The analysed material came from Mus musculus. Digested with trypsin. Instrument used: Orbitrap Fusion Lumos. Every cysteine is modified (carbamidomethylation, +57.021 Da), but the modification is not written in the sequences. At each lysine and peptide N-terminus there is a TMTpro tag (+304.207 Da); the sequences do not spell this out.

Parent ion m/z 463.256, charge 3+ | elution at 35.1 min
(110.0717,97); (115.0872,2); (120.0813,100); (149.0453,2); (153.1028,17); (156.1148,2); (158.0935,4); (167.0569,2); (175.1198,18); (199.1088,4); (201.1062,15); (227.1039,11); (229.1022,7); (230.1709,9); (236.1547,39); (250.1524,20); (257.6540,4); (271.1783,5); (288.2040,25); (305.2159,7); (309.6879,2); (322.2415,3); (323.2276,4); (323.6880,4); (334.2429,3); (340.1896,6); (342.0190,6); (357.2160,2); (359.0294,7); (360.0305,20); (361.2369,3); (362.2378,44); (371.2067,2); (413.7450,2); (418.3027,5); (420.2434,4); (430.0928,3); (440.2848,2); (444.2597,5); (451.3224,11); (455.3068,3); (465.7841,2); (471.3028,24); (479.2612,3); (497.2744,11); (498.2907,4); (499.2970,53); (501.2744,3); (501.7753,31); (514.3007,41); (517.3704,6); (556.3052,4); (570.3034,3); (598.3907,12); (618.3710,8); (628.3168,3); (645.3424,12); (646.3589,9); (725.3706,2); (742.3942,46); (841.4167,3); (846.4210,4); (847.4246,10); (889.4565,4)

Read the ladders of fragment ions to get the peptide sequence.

The neutral mass is 1386.746 Da for the 3+ precursor at m/z 463.256.

y-ion series, C-terminus onward, starting at 19.018 (water plus a proton):
y1 175.1198: +156.1020 = R
y2 288.2040: +113.0842 = L/I
y4 514.3007: +226.0967 = a gap (could be E + P, in either order)
y5 645.3424: +131.0417 = M
y6 742.3942: +97.0518 = P
y7 889.4565: +147.0623 = F
Mass difference, last y ion to MH+: 498.30 = a gap (could be G + H, or P + P, after taking off the terminal +304.21, in either order)

b ions in order from the N-terminus, measured from a proton (1.007):
b1 362.2378: +361.2305 = G with the terminal +304.21
b2 499.2970: +137.0592 = H

The steps fix GHFPM<gap 226.0967>LR, where a mass stands for residues that they leave open. Leu and Ile weigh the same, so both are written L.

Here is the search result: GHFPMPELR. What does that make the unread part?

226.0967: PE, 226.095 by calculation
Its calculated mass is 1386.740 Da, and the precursor gives 1386.746.

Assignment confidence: 0.99
Peak identities: imm H 110.0717; imm F 120.0813; y1-NH3+ 158.0935; y1+ 175.1198; PE-CO internal 199.1088; PM-CO internal 201.1062; PE internal 227.1039; PM internal 229.1022; b2++ 250.1524; y4++ 257.6540; y2-NH3+ 271.1783; y2+ 288.2040; whole tag 305.2159; b3++ 323.6880; a1+ 334.2429; PEL internal 340.1896; b1+ 362.2378; a2+ 471.3028; y4-NH3+ 497.2744; b2+ 499.2970; y4+ 514.3007; a3+ 618.3710; y5-NH3+ 628.3168; y5+ 645.3424; y6-NH3+ 725.3706; y6+ 742.3942; y7+ 889.4565